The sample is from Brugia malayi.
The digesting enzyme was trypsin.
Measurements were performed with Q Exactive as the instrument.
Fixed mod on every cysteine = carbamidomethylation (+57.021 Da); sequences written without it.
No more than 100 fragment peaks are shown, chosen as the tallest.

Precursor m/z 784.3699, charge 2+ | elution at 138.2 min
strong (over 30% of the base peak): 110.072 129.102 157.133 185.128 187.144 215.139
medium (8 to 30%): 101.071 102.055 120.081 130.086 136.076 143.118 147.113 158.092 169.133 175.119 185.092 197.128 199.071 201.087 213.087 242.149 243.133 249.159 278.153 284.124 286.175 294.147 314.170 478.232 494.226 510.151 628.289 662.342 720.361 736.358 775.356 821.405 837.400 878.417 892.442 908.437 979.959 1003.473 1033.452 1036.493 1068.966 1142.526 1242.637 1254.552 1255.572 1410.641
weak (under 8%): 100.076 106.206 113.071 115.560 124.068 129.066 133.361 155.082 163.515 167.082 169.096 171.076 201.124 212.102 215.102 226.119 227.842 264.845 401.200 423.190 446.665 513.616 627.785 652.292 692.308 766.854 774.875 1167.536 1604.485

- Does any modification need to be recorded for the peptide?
  Yes, this peptide carries oxidation on M13.

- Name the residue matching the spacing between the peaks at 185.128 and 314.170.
  The spacing of 129.042 matches glutamate (E), whose residue mass is 129.043.

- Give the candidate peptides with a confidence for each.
  ALESMQATLEAEM(ox)K 98%

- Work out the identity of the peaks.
  157.133 is a2 | 185.128 is b2 | 129.102 is y1-H2O | 102.055 is Imm-E | 101.071 is Imm-Q | 314.170 is b3 | 147.113 is y1 | 775.356 is precursor-H2O^2 | 494.226 is y4 | 130.086 is y1-NH3 | 1036.493 is y9 | 908.437 is y8 | 837.400 is y7 | 286.175 is a3 | 736.358 is y6 | 294.147 is y2 | 628.289 is y11^2 iso1 | 1167.536 is y10 | 627.785 is y11^2 | 401.200 is b4 | 692.308 is y12^2 | 423.190 is y3

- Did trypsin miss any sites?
  It has none.

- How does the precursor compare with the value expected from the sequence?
  From the calculated m/z, 784.3707, an error of -1.1 ppm follows.

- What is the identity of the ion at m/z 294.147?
  The peak at m/z 294.147 belongs to y2, i.e. the last 2 residues (MK), charge 1+.

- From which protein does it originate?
  BMA-MYO-3 (Bma-myo-3, A0A1P6BIP7), residues 1607 to 1620.